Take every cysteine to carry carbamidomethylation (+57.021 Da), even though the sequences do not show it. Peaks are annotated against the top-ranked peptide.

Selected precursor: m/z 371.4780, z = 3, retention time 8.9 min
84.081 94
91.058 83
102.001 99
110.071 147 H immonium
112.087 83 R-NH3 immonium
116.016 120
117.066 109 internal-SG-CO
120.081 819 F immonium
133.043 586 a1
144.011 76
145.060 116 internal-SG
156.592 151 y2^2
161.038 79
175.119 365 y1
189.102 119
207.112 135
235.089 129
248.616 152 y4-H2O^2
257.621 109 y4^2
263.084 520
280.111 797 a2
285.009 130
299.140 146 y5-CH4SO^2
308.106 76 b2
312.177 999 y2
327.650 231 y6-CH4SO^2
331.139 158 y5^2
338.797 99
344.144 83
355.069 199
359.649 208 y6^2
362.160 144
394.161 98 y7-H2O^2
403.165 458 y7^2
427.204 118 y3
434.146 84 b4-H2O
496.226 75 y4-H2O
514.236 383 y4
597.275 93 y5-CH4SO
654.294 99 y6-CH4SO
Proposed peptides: {"CFSGM(+15.99)SDHR": "very strong, 99%"}
PTMs: oxidation on M5; Theoretical neutral mass: 1111.4175 Da; Bonds covered: 7 of 8; Residues whose order the peaks leave open: C1-F2

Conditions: Taxonomy: Homo sapiens. Conditions of this sample: strain: K562; treatment: none (nuclear proteome); extract: nuclear extract, FASP digest; method: label-free, SAX fractionation; fraction: SAX pH 6. Fragmentation: HCD.